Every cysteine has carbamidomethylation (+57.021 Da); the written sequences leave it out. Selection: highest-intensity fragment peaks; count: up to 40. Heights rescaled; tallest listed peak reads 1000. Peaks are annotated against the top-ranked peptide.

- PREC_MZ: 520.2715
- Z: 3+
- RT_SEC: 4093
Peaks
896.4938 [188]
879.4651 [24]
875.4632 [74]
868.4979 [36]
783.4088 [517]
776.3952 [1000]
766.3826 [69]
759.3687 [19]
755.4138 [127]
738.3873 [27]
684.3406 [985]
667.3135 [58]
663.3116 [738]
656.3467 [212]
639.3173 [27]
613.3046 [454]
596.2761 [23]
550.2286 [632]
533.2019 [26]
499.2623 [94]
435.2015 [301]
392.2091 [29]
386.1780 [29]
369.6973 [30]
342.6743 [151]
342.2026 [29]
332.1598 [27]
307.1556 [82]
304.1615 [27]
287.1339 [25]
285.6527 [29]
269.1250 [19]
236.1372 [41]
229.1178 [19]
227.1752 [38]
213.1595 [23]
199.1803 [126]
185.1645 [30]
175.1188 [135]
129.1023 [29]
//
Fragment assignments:
- y1 +R, 175.1188
- y2 +E, 304.1615
- y3 +M, 435.2015
- y4 +D, 550.2286
- y5 +I, 663.3116
- y5++, 332.1598
- y6 +L, 776.3952
- y7 +V, 875.4632
- b3 +(+43.01)-ARD, 386.1780
- b4 +I, 499.2623
- b5 +N, 613.3046
- b5++, 307.1556
- b6 +A, 684.3406
- b6++, 342.6743
- b7 +V, 783.4088
- b7++, 392.2091
- b8 +L, 896.4938
- y2-NH3, 287.1339
- y4-NH3, 533.2019
- y6-NH3, 759.3687
- b5-NH3, 596.2761
- b6-NH3, 667.3135
- b7-NH3, 766.3826
- b8-NH3, 879.4651
- a6, 656.3467
- a7, 755.4138
- a8, 868.4979
- int. VL-CO, 185.1645
- int. LI-CO, 199.1803
- int. VL, 213.1595
- int. LI, 227.1752
- int. DI, 229.1178
- int. LID, 342.2026
Rank 1: (+43.01)-ARDINAVLIDMER (highly likely)
Molecular formula: C64H111N21O22S
Error: -0.4 ppm
Share of listed intensity explained: 97%
Bond coverage: 10 of 12
From protein: Double-stranded RNA-specific adenosine deaminase (ADAR, P55265)
Location: 327-339
Taxon: Homo sapiens
Precursor neutral mass: 1557.793 Da
Residues the ladder does not order: A1-D3

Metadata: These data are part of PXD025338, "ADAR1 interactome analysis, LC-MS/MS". Source organism: Homo sapiens. Experimental condition: strain: HEK-293T; material: cells. Protein cleavage by trypsin. Mass spectrometer: Q Exactive. Fragmentation method: HCD.